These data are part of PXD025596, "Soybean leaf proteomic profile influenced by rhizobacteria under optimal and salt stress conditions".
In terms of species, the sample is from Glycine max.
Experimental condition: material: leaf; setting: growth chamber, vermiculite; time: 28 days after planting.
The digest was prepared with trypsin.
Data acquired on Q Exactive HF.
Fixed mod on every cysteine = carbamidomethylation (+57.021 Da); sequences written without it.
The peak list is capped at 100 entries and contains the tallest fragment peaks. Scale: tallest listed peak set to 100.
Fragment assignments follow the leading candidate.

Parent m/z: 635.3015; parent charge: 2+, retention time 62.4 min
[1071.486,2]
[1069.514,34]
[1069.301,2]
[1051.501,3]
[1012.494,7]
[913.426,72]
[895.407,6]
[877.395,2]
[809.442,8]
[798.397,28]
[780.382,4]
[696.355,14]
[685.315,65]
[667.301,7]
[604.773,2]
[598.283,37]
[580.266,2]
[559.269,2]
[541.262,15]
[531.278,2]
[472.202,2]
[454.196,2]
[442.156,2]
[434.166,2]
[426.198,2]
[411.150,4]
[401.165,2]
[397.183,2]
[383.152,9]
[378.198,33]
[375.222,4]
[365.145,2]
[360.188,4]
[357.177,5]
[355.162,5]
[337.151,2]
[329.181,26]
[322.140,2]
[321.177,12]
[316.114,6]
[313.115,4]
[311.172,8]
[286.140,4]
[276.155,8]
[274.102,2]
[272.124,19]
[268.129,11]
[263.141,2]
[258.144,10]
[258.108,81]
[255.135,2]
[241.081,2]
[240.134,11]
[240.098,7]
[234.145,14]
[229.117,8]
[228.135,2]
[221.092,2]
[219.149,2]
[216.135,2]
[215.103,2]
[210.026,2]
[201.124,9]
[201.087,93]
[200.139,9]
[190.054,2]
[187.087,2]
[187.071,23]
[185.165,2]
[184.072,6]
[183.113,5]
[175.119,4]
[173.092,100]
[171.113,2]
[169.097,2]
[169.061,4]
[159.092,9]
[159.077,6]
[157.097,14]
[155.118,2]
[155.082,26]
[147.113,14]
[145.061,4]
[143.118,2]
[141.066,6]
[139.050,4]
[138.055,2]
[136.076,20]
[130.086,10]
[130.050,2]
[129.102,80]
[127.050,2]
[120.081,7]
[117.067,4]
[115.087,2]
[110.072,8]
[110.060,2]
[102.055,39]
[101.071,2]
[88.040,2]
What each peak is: a2 = 173.092 | b2 = 201.087 | b3 = 258.108 | y1-H2O = 129.102 | y9 = 913.426 | y7 = 685.315 | Imm-E = 102.055 | y6 = 598.283 | y11 = 1069.514 | y4 = 378.198 | y8 = 798.397 | a4 = 329.181 | int EG = 187.071 | Imm-Y = 136.076 | int GVD = 272.124 | y5 = 541.262 | y2 = 234.145 | y1 = 147.113 | int GV = 157.097 | y3 = 321.177 | int EGV-H2O = 268.129 | int LSG-H2O = 240.134 | int LSG = 258.144 | y1-NH3 = 130.086 | int LS = 201.124 | int DL = 229.117 | b3-H2O = 240.098 | y10 = 1012.494 | y7-H2O = 667.301 | int EG-CO = 159.077 | y9-H2O = 895.407 | b4 = 357.177 | int LS-H2O = 183.113 | int EGV = 286.140 | y8-H2O = 780.382 | int EG-H2O = 169.061 | int SG-CO = 117.067 | int SG = 145.061 | y4-H2O = 360.188 | y11-H2O = 1051.501 | int EGVD = 401.165 | int SGYG = 365.145 | int GY = 221.092 | b5 = 472.202 | y2-H2O = 216.135 | int VD = 215.103 | int SG-H2O = 127.050 | b5-H2O = 454.196 | Imm-D = 88.040
Top candidate: AEGVDLSGYGSSK
P(correct): 0.99
Share of listed intensity explained: 82%; Cleavages seen: 11 of 12; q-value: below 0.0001; Measured neutral mass: 1268.588 Da; Order not shown by the fragments: A1-E2